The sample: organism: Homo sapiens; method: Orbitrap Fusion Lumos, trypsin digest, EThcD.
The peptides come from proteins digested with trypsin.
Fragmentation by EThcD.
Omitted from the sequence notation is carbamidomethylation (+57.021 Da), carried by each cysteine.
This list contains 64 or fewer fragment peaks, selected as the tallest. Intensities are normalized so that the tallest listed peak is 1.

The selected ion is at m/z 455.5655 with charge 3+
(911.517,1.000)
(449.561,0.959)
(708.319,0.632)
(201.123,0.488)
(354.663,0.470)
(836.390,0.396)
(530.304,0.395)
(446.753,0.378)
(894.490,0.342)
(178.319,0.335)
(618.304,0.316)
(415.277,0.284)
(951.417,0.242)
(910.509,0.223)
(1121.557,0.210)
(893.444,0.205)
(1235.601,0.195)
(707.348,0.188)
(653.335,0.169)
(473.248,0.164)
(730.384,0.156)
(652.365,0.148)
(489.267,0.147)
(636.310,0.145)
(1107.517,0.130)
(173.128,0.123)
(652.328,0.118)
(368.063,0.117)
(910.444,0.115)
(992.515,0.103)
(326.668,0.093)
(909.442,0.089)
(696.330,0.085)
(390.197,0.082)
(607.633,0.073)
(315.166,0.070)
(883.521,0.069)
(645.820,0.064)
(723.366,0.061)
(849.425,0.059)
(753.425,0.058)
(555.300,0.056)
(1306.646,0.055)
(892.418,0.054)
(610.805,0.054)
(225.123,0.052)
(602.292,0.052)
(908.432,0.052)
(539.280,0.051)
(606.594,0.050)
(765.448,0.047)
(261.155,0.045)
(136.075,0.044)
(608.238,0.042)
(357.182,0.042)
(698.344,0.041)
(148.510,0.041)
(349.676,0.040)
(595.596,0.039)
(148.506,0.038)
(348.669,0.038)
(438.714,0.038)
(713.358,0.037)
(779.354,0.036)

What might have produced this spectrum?
* QIRDEAYVENK (99%)

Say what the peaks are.
449.561  prec-H2O+++
836.390  z7
530.304  c4
618.304  c10++
415.277  c3
951.417  z8
1121.557  c9
893.444  c7
1235.601  c10
707.348  z6
473.248  z4
730.384  c6
489.267  y4
636.310  z5
1107.517  z9
652.328  y5
992.515  c8
326.668  y5++
696.330  b6-NH3
390.197  y3
723.366  y6
610.805  z10++
225.123  b2-NH3
261.155  y2
136.075  immonium Y
357.182  b6++
348.669  b6-NH3++
438.714  b7++
713.358  b6

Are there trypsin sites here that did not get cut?
The peptide has 1, after R3.

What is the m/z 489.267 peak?
The ion y4 accounts for m/z 489.267: the last 4 residues (VENK), charge 1+.

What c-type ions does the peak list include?
c3, c4, c6, c7, c8, c9 and c10.

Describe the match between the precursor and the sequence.
The calculated m/z equals 455.5650; accordingly, the error equals +1.1 ppm.